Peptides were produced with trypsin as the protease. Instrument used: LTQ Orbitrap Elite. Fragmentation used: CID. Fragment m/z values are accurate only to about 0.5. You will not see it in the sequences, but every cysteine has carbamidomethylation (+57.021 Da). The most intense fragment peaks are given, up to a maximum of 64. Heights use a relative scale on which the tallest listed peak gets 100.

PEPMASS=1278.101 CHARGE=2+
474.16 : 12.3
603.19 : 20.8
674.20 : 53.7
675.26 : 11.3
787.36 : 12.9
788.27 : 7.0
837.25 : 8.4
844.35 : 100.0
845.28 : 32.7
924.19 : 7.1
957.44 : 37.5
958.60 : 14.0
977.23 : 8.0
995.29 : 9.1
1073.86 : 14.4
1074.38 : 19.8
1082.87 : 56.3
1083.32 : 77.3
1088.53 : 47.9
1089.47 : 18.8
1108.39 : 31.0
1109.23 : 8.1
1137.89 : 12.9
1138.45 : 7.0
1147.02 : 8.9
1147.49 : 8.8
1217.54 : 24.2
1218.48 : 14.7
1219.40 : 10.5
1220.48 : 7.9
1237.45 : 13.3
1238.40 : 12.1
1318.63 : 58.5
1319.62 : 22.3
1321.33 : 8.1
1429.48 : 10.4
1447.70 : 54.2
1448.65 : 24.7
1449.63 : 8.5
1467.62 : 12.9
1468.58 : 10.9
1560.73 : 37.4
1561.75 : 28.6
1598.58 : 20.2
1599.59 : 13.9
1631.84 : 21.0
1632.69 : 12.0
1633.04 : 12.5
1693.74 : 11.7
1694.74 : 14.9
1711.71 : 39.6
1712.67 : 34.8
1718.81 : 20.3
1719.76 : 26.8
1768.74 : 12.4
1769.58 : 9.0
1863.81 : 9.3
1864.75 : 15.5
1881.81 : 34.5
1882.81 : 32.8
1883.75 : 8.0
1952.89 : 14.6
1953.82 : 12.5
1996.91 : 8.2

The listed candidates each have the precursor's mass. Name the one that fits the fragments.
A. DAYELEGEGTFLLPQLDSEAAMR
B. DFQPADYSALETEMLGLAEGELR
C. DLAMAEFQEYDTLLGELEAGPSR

It's B: DFQPADYSALETEMLGLAEGELR. Counting the matched b and y ions gives 1 for A, 28 for B and 1 for C.

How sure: firm
Assignments: y4 474.16, y5 603.19, y7 787.36, y8 844.35, y9 957.44, y10 1088.53, y11 1217.54, y12 1318.63, y13 1447.70, y14 1560.73, y15 1631.84, y16 1718.81, y17 1881.81, y18 1996.91, y20++ 1083.32, y21++ 1147.02, b7 837.25, b8 924.19, b9 995.29, b10 1108.39, b11 1237.45, b13 1467.62, b14 1598.58, b15 1711.71, b16 1768.74, b18 1952.89, b9-H2O 977.23, b15-H2O 1693.74, b15-NH3 1694.74, b17-NH3 1864.75, b6 or y6 674.20, b17-H2O or y17-H2O 1863.81, y7 isotope 788.27, y8 isotope 845.28, y9 isotope 958.60, y10 isotope 1089.47, b10 isotope 1109.23, y11 isotope 1218.48, b11 isotope 1238.40, y12 isotope 1319.62, y13 isotope 1448.65, b13 isotope 1468.58, y14 isotope 1561.75, b14 isotope 1599.59, y15 isotope 1632.69, b15 isotope 1712.67, y16 isotope 1719.76, b16 isotope 1769.58, y17 isotope 1882.81, b18 isotope 1953.82